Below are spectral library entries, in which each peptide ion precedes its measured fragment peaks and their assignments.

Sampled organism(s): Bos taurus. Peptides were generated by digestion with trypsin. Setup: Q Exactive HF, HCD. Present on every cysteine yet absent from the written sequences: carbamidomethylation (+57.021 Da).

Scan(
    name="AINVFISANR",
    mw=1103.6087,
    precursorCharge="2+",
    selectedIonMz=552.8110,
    mz_values=[110.071, 120.081, 129.102, 134.095, 136.076, 147.113, 157.134, 159.092, 173.128, 175.119, 183.113, 183.150, 185.128, 186.123, 190.065, 199.180, 200.139, 201.124, 207.114, 211.145, 214.121, 217.136, 227.490, 228.137, 244.167, 245.130, 272.173, 276.102, 294.180, 296.151, 299.174, 316.168, 324.146, 376.170, 447.233, 457.288, 514.233, 528.325, 560.317, 563.258, 568.266, 612.293, 629.306, 643.352, 675.381, 676.347, 699.305, 707.383, 740.374, 757.393, 768.370, 788.458, 789.433, 798.372, 806.446, 839.441, 840.445, 854.424, 856.458, 859.498, 878.453, 886.478, 920.489, 955.535],
    intensity_values=[606, 593, 304, 111, 308, 245, 595, 299, 118, 449, 149, 155, 329, 325, 108, 222, 394, 135, 110, 125, 175, 605, 231, 172, 165, 514, 162, 122, 106, 585, 366, 138, 999, 168, 272, 247, 119, 550, 351, 290, 475, 106, 133, 333, 258, 338, 544, 893, 238, 797, 118, 121, 156, 359, 222, 118, 129, 120, 340, 321, 108, 238, 425, 106],
    ann=["", "immonium F", "", "", "", "", "a2", "", "", "y1", "", "", "b2", "", "", "", "", "", "", "", "", "", "", "", "", "", "", "", "", "", "b3", "", "", "", "y4", "", "", "", "y5", "", "", "", "", "", "", "", "", "y6", "", "", "", "", "y7-NH3", "", "y7", "", "", "", "", "", "", "", "y8", ""]
)
ID confidence: 99%

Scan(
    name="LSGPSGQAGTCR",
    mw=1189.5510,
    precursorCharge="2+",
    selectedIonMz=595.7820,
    mz_values=[110.071, 115.086, 119.082, 120.080, 127.087, 129.102, 130.085, 147.113, 155.081, 157.097, 173.056, 173.128, 175.119, 183.112, 185.091, 195.075, 201.123, 224.105, 226.120, 230.114, 233.167, 240.136, 242.114, 258.147, 332.196, 335.147, 359.154, 388.219, 403.228, 410.171, 436.201, 458.707, 467.213, 479.248, 486.719, 493.218, 495.723, 500.575, 539.243, 563.297, 564.254, 586.792, 618.318, 640.322, 641.322, 675.298, 692.313, 731.406, 749.334, 819.354, 832.453, 836.366, 895.499, 912.470, 928.467, 929.457, 933.421, 943.482, 957.470, 961.490, 990.441, 1059.469, 1077.472, 1087.474],
    intensity_values=[265, 72, 196, 72, 172, 232, 90, 245, 240, 83, 74, 237, 247, 118, 125, 133, 124, 91, 81, 317, 88, 186, 216, 68, 108, 68, 72, 98, 92, 71, 89, 72, 881, 104, 121, 663, 349, 81, 111, 128, 924, 71, 259, 87, 114, 70, 371, 153, 951, 96, 218, 999, 244, 68, 80, 72, 342, 69, 99, 332, 523, 80, 441, 67],
    ann=["", "", "", "", "int. GP-CO", "", "", "", "int. GP", "int. PS-CO", "", "a2", "y1", "b2-H2O", "int. PS", "", "b2", "", "", "int. AGT", "", "b3-H2O", "int. SGP", "b3", "", "y2", "", "", "", "y8-NH3++", "y3", "", "y9++", "", "y10-H2O++", "y4", "y10++", "", "y11++", "", "y5", "", "", "", "", "", "y6", "", "y7", "", "", "y8", "", "", "", "", "y9", "", "", "", "y10", "y11-H2O", "y11", ""]
)
ID confidence: 99%

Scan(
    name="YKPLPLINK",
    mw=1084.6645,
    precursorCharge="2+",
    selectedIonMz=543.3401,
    mz_values=[110.071, 120.081, 129.102, 130.087, 131.117, 136.076, 143.117, 147.113, 159.091, 166.061, 169.133, 171.112, 175.119, 183.149, 185.092, 187.144, 192.078, 197.130, 199.182, 201.123, 207.115, 209.104, 211.144, 215.138, 225.126, 226.121, 229.121, 240.134, 242.152, 244.095, 244.166, 246.182, 255.148, 258.146, 261.157, 272.172, 275.140, 284.124, 284.161, 288.203, 292.166, 324.227, 374.237, 397.208, 421.280, 460.241, 498.344, 526.286, 559.307, 584.376, 601.284, 603.312, 702.330, 731.365, 759.346, 794.514, 797.396, 815.416, 844.451, 872.460, 876.485, 955.486, 957.521, 973.503],
    intensity_values=[414, 121, 999, 104, 59, 215, 59, 317, 67, 51, 62, 53, 310, 199, 54, 151, 63, 92, 68, 139, 89, 206, 229, 167, 65, 89, 88, 48, 193, 55, 146, 131, 68, 81, 94, 998, 59, 55, 48, 67, 82, 79, 63, 70, 106, 171, 50, 67, 126, 406, 78, 85, 65, 130, 102, 397, 56, 223, 335, 92, 96, 49, 59, 71],
    ann=["", "", "y1-H2O", "y1-NH3", "", "immonium Y", "", "y1", "", "", "", "", "", "", "", "", "", "", "", "", "", "", "", "", "", "", "", "", "", "", "y4++", "", "", "", "y2", "", "b2-NH3", "", "", "", "b2", "", "y3", "", "", "", "", "", "", "y5", "", "", "", "", "", "y7", "", "", "", "", "", "", "", ""]
)
ID confidence: 99%